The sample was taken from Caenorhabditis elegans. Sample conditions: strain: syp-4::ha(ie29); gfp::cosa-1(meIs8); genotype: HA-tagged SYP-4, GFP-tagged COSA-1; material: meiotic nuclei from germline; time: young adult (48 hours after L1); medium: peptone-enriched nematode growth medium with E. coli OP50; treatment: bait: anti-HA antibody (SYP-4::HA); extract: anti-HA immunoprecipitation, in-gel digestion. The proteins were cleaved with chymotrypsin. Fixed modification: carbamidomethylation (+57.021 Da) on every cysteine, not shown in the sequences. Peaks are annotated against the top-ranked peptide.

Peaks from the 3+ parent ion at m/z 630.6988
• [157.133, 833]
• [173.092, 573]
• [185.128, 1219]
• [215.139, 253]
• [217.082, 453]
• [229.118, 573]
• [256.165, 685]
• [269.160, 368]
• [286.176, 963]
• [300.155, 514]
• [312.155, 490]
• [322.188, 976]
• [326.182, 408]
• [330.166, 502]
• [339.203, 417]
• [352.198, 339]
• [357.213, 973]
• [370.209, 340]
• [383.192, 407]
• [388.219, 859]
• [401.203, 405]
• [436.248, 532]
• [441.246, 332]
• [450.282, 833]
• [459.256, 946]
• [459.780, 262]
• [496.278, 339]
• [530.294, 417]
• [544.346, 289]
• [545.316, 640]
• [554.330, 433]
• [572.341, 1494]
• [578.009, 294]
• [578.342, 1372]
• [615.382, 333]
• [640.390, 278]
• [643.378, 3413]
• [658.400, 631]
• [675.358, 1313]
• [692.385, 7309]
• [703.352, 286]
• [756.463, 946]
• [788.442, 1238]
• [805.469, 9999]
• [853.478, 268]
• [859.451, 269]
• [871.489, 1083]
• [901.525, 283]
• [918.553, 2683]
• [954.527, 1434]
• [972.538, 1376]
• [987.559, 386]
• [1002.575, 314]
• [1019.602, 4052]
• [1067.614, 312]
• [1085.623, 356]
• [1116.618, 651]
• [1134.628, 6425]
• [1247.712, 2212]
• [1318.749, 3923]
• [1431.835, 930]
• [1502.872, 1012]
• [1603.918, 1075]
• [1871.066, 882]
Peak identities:
- 322.188: y2 +RF
- 450.282: y3 +K
- 578.342: y4 +Q
- 692.385: y5 +N
- 805.469: y6 +I
- 918.553: y7 +I
- 459.780: y7++
- 1019.602: y8 +T
- 1134.628: y9 +D
- 1247.712: y10 +I
- 1318.749: y11 +A
- 1431.835: y12 +I
- 1502.872: y13 +A
- 1603.918: y14 +T
- 578.009: y15+++ +K
- 388.219: b4
- 459.256: b5 +A
- 572.341: b6 +I
- 643.378: b7 +A
- 756.463: b8 +I
- 871.489: b9 +D
- 436.248: b9++
- 972.538: b10 +T
- 1085.623: b11 +I
- 675.358: y5-NH3
- 788.442: y6-NH3
- 901.525: y7-NH3
- 1002.575: y8-NH3
- 1116.618: y9-H2O
- 269.160: b3-H2O
- 370.209: b4-H2O
- 441.246: b5-H2O
- 554.330: b6-H2O
- 853.478: b9-H2O
- 954.527: b10-H2O
- 1067.614: b11-H2O
- 544.346: a6
- 615.382: a7
- 157.133: int AI-CO
- 173.092: int TA
- 185.128: int AI
- 215.139: int TI
- 217.082: int DT
- 229.118: int ID
- 256.165: int AIA
- 286.176: int TAI
- 300.155: int AID
- 312.155: int IDT-H2O
- 330.166: int IDT
- 357.213: int TAIA
- 401.203: int AIDT
Candidates:
1. TGKTAIAIDTIINQKRF (confident)
PTMs: none | Molecular formula: C84H144N24O25 | Backbone bonds with an ion: 14 of 16 | Source protein: ATP synthase subunit alpha, mitochondrial (atp-1, Q9XXK1) | Measured neutral mass: 1889.075 Da | Order not fixed by the main ion series: T1-G2, R16-F17